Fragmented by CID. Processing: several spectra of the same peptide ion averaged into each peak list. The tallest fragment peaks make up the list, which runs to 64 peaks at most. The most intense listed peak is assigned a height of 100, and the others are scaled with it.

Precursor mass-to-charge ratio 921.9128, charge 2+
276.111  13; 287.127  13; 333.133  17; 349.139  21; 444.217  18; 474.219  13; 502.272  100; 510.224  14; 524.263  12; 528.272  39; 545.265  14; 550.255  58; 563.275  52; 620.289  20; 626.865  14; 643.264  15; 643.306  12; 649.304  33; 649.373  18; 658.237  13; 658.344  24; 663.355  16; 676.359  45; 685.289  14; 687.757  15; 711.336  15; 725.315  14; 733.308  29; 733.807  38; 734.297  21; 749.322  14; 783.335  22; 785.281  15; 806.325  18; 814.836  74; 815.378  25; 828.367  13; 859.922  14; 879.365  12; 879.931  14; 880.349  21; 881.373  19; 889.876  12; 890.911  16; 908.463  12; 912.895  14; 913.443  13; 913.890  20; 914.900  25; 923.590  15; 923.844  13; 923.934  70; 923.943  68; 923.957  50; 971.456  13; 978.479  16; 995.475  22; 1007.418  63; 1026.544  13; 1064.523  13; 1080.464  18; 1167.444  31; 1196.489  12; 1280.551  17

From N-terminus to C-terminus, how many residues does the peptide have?
15 amino acid residues.

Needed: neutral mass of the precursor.
That works out to 1841.811 Da: (m/z − 1.00728) × 2.

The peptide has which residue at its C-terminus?
Arginine, i.e. R.

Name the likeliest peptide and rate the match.
  TIYGQLC(cam)QDDM(ox)PMVR (confidence 0.99)

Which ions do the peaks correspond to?
502.272,y4
545.265,b5-H2O
563.275,b5
649.304,y5
658.344,b6-H2O
676.359,b6
733.308,y12++
733.807,y12++ isotope
734.297,y12++ 2nd isotope
806.325,y13-NH3++
814.836,y13++
879.365,y7
912.895,parent-H2O++
1007.418,y8
1167.444,y9

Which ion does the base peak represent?
The peak at m/z 502.272 is the ion y4, which here means the last 4 residues (PMVR), charge 1+.